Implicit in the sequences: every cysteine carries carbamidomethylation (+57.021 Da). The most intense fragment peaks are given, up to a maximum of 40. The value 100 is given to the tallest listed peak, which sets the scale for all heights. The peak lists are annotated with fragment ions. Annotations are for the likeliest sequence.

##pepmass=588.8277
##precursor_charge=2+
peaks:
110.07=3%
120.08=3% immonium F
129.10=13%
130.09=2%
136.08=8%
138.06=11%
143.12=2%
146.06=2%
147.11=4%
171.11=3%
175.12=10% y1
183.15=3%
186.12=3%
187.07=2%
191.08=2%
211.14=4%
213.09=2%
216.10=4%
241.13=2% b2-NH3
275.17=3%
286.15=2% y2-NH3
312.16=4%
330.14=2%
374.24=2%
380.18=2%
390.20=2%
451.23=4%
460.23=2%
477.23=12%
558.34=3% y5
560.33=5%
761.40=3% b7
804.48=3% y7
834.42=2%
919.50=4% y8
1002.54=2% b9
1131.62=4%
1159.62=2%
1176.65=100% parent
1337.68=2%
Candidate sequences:
1. TRDFVAALQR (0.90)
Mods: none; Elemental formula: C51H85N17O15; Error: -0.2 ppm; Share of listed intensity explained: 54%; Bonds covered: 5 of 9; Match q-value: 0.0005; Source protein: Large ribosomal subunit protein uL4c (LOC100845528, I1H755); Position in protein: 198-207; Taxon: Brachypodium distachyon; Observed mass: 1175.641 Da

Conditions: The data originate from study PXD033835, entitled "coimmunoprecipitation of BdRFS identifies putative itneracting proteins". Sample species: Brachypodium distachyon. Co-IP eluates run briefly on 12.5% SDS-PAGE, excised as single band, reduced, alkylated, in-gel trypsin digested; nanoLC on C18 PepMap 25 cm, 30 min gradient; Q Exactive HF-X top-15 DDA with HCD. Recorded for this sample: material: leaf; health: healthy; extract: co-immunoprecipitation eluate, in-gel trypsin digest. Digestion protease: trypsin. Multiply charged fragments may be listed at their singly charged m/z, since the data were charge-deconvoluted.